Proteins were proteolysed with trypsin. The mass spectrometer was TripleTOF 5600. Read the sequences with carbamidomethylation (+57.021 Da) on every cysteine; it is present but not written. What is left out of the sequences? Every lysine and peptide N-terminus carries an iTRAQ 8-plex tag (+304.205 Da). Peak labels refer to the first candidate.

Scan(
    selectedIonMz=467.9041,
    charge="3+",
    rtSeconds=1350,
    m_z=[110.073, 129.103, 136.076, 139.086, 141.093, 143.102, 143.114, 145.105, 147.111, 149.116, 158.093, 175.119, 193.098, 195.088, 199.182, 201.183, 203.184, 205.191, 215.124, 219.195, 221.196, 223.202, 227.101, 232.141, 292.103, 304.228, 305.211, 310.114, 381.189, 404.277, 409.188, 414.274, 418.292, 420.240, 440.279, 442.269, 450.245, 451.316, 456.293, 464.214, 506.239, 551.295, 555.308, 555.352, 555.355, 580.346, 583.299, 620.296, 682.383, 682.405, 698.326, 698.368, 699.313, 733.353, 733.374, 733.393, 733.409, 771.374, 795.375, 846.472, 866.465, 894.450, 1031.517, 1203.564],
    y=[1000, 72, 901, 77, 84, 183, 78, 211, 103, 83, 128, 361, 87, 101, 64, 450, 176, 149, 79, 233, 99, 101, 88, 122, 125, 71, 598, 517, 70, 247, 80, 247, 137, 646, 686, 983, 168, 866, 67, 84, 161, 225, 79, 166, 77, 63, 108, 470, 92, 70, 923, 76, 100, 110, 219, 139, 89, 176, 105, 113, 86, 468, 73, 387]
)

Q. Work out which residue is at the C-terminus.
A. Arginine (R)

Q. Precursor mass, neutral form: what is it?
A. 1400.690 Da, where the mass equals 3 times (m/z − 1.00728).

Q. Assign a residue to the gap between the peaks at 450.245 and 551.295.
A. Observed difference: 101.050. Matching residue: threonine (T). Residue mass: 101.048.

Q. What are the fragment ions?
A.
m/z 175.119: y1+ +R
m/z 450.245: y4+ +GAF
m/z 551.295: y5+ +T
m/z 771.374: y7+ +GY
m/z 158.093: y1-NH3+
m/z 440.279: a1+
m/z 136.076: immonium Y
m/z 305.211: tag ion

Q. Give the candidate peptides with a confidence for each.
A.
#1 YYGYTGAFR, fairly confident

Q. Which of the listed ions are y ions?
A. y1, y4, y5 and y7.